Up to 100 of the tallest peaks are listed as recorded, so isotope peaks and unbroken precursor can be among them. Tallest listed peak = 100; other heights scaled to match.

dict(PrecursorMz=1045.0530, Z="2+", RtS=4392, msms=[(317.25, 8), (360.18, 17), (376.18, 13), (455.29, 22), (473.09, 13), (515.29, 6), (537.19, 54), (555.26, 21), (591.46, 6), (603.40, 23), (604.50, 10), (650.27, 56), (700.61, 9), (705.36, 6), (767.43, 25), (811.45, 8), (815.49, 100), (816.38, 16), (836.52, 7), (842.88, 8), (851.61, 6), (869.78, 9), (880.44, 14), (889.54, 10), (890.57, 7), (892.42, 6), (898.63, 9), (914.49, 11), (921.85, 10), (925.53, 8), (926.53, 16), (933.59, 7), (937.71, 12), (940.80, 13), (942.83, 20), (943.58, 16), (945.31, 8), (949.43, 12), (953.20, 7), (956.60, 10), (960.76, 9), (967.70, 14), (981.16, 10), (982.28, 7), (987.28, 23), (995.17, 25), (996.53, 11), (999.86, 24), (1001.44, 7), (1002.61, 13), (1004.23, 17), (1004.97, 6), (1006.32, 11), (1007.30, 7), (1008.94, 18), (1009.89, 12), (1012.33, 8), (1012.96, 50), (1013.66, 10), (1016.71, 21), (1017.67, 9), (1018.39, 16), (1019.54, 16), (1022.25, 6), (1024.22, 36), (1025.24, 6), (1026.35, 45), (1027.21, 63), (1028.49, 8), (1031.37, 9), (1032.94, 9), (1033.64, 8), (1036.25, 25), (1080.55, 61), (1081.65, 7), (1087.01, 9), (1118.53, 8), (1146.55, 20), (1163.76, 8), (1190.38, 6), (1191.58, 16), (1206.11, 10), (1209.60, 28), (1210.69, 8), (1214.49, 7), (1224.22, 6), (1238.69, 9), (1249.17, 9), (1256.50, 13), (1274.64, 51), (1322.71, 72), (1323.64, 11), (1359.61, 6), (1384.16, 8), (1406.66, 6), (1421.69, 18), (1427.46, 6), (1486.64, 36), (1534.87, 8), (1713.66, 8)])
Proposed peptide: [TMT6plex]-SC[Trioxidation]SLVLEHQPDNIK[TMT6plex]
Probability correct: 90%
Theoretical neutral mass: 2088.0927 Da; Error: -0.6 ppm; Explained intensity: 46%; Organism: Homo sapiens; Measured neutral mass: 2088.091 Da; Order taken from the database: P10-D11, N12-I13
Peaks accounted for:
317.25	b1
376.18	y1
537.19	b3-H2O
555.26	b3
603.40	y3
604.50	y3 13C
650.27	b4-H2O
767.43	b5
811.45	y12^2+
815.49	y5
816.38	y5 13C
880.44	b6
925.53	y6-H2O
926.53	y6-NH3
943.58	y6
1036.25	p-H2O^2+
1080.55	y7
1081.65	y7 13C
1118.53	a8
1146.55	b8
1191.58	y8-H2O
1209.60	y8
1210.69	y8 13C
1274.64	b9
1322.71	y9
1323.64	y9 13C
1421.69	y10
1486.64	b11
1534.87	y11

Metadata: Source organism: Homo sapiens. Conditions of this sample: fraction: 17. Enzyme: trypsin. MS2 spectra: CID, acquired on Orbitrap Fusion Lumos. Expect fragment mass errors of up to 0.5 m/z.